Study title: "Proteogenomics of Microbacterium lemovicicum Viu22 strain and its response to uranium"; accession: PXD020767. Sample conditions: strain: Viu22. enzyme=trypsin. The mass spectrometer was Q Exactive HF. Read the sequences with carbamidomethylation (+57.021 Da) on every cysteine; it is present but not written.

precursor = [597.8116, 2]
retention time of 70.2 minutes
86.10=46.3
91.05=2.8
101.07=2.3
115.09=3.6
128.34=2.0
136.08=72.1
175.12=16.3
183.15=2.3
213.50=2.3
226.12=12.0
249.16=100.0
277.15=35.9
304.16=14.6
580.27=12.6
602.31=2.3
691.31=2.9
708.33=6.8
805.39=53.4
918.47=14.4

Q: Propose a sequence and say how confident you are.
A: YILPQFEER, 0.99

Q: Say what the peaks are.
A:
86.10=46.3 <imm L/I>
91.05=2.8 <unassigned>
101.07=2.3 <imm Q>
115.09=3.6 <unassigned>
128.34=2.0 <unassigned>
136.08=72.1 <imm Y>
175.12=16.3 <y1>
183.15=2.3 <unassigned>
213.50=2.3 <unassigned>
226.12=12.0 <internal PQ>
249.16=100.0 <a2>
277.15=35.9 <b2>
304.16=14.6 <y2>
580.27=12.6 <y4>
602.31=2.3 <unassigned>
691.31=2.9 <y5-NH3>
708.33=6.8 <y5>
805.39=53.4 <y6>
918.47=14.4 <y7>

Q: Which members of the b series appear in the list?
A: b2.

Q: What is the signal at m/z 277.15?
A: The m/z 277.15 peak is b2, meaning the first 2 residues (YI), charge 1+.

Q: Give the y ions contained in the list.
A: y1, y2, y4, y5, y6 and y7.

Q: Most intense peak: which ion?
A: The peak at m/z 249.16 is a2: the first 2 residues (YI), charge 1+, minus CO.